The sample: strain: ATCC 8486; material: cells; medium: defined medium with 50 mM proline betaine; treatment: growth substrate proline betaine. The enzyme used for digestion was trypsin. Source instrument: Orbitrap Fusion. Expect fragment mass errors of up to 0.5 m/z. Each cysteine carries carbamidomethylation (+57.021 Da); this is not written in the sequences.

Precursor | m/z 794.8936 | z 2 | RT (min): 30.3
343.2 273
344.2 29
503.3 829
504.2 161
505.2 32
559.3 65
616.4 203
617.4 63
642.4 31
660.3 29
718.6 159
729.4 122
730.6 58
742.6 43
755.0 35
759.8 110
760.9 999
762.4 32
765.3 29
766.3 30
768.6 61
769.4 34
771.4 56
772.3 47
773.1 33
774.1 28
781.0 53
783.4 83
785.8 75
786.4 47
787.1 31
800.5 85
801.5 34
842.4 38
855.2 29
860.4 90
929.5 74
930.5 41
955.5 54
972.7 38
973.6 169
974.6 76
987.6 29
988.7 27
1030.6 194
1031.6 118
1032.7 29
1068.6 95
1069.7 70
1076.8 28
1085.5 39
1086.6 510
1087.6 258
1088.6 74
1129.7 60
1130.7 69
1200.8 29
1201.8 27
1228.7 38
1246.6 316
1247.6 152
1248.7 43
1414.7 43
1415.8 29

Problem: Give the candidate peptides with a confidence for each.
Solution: MGEAAVTEALLCPAR (confidence 0.99)

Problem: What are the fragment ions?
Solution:
y3	343.2
y4	503.3
y4 iso1	504.2
b6	559.3
y5	616.4
y5 iso1	617.4
b7-H2O	642.4
b7	660.3
y6	729.4
y6 iso1	730.6
b8-H2O	771.4
y7-NH3	783.4
y7	800.5
y7 iso1	801.5
b9-H2O	842.4
b9	860.4
y8	929.5
y8 iso1	930.5
b10-H2O	955.5
b10	973.6
b10 iso1	974.6
y9	1030.6
y9 iso1	1031.6
b11-H2O	1068.6
b11-H2O iso1	1069.7
b11	1086.6
b11 iso1	1087.6
y10	1129.7
y11	1200.8
y11 iso1	1201.8
b12-H2O	1228.7
b12	1246.6
b12 iso1	1247.6
b14	1414.7
b14 iso1	1415.8

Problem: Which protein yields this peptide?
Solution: V-type ATP synthase subunit D (atpD, A0AAC9QX93), residues 72 to 86.

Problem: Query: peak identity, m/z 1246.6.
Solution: Assignment for m/z 1246.6: b12, i.e. the first 12 residues (MGEAAVTEALLC), charge 1+.

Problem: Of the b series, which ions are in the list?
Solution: b6, b7, b9, b10, b11, b12 and b14.

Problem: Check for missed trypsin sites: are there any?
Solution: The peptide contains none.